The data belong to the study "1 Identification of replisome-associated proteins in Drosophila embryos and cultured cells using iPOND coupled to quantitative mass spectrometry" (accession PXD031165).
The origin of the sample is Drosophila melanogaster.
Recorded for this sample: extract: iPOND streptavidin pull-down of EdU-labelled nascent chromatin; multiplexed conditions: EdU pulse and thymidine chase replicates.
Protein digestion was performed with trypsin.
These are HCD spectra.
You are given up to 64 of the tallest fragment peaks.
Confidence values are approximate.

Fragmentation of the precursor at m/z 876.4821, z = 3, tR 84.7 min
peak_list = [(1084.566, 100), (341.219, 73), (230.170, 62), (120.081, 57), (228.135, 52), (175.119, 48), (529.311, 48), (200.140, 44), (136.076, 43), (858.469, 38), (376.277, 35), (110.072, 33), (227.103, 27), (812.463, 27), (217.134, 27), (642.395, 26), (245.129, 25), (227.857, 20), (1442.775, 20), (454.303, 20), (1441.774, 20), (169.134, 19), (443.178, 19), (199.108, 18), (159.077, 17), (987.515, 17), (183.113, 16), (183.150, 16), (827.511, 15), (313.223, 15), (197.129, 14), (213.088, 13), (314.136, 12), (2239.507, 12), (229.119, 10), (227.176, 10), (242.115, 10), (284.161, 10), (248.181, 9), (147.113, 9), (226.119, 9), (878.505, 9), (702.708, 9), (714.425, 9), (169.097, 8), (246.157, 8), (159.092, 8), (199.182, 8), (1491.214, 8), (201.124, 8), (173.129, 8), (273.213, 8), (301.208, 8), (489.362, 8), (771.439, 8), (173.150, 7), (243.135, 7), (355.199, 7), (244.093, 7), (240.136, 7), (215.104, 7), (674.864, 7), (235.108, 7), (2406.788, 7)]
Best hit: NLLIIGTTGTTTPFLPESELPVSAR [very high, 99%]
Modifications: none
Calculated monoisotopic mass: 2626.4218 Da
Backbone bonds with an ion: 12 of 24
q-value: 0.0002
Organism: Drosophila melanogaster
Precursor neutral mass: 2626.424 Da
Order not fixed by the main ion series: N1-L2, I5-T12, P13-L15, P21-S23
Identified fragments:
m/z 120.081: F immonium
m/z 159.077: internal GT
m/z 169.134: internal PV-CO
m/z 175.119: y1
m/z 197.129: internal PV
m/z 199.108: internal TP
m/z 199.182: internal LL-CO
m/z 200.140: a2
m/z 217.134: internal PF-CO
m/z 227.103: internal PE
m/z 227.176: internal LL
m/z 228.135: b2
m/z 243.135: internal EL
m/z 245.129: internal PF
m/z 246.157: y2
m/z 284.161: internal PVS
m/z 313.223: a3
m/z 314.136: internal PES
m/z 341.219: b3
m/z 355.199: internal PVSA
m/z 443.178: internal PESE
m/z 454.303: b4
m/z 529.311: y5
m/z 642.395: y6
m/z 771.439: y7
m/z 858.469: y8
m/z 987.515: y9
m/z 1084.566: y10
m/z 1441.774: y13
m/z 1442.775: y13 M+1